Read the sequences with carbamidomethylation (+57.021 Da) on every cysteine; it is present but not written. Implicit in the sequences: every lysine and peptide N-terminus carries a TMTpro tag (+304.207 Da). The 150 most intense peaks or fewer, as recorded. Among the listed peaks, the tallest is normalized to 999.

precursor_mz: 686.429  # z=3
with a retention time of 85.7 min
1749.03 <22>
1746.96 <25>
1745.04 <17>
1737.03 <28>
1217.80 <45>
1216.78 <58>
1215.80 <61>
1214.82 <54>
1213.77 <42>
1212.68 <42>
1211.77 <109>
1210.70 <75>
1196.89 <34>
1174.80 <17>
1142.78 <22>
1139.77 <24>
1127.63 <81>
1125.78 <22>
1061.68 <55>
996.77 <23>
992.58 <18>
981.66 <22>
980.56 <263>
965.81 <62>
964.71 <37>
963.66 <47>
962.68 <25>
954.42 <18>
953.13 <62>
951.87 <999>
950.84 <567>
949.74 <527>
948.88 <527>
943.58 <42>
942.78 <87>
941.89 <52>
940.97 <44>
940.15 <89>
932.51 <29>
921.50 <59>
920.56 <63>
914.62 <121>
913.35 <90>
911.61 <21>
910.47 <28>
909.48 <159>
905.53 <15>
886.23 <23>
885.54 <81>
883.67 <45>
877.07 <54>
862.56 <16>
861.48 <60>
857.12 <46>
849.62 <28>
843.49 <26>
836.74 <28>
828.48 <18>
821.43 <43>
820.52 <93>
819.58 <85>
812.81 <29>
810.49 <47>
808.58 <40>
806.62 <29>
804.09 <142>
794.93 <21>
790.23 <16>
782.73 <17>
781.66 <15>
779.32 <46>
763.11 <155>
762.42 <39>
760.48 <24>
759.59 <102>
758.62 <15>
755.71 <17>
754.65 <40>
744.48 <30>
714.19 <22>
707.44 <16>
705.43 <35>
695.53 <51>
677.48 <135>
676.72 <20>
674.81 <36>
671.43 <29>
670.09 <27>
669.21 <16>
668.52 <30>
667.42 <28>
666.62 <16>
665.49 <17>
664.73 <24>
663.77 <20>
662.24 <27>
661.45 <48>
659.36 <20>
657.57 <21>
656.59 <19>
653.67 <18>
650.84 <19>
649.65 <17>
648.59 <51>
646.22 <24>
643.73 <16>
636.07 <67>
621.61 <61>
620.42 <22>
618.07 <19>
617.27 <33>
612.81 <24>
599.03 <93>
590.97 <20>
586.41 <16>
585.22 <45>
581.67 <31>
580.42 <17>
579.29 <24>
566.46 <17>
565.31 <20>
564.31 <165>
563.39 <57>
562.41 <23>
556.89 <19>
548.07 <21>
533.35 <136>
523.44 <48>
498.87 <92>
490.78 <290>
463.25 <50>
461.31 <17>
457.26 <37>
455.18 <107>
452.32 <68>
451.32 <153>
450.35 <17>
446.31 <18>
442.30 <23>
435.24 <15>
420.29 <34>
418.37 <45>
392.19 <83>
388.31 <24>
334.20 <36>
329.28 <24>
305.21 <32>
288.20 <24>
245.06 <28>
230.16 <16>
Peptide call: LDQTVAELKK
Confidence: almost certain, 99%
Elemental formula: C74[13C]21H164N16[15N]6O26
Cleavages seen: 9 of 9
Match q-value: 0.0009
Precursor neutral mass: 2056.265 Da
Assigned peaks:
y1	451.32
y2	883.67
y3	996.77
y3^2	498.87
y4	1125.78
y5	1196.89
y5^2	599.03
y6^2	648.59
y8^2	763.11
y9^2	820.52
b1	418.37
b2	533.35
b3	661.45
b4	762.42
b5	861.48
b6	932.51
b7	1061.68
b9^2	804.09
b6-H2O	914.62
b5 iso1	862.56

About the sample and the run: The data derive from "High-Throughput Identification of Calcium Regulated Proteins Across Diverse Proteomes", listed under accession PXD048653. Organism of origin: Homo sapiens. Sample details: strain: HEK293T; material: cell lysate, soluble fraction after heating; treatment: thermal gradient 42-62 °C (PISA); fraction: 2. Enzyme: trypsin. For these measurements the instrument was Orbitrap Eclipse and fragmentation was done by CID. Expect fragment mass errors of up to 0.5 m/z.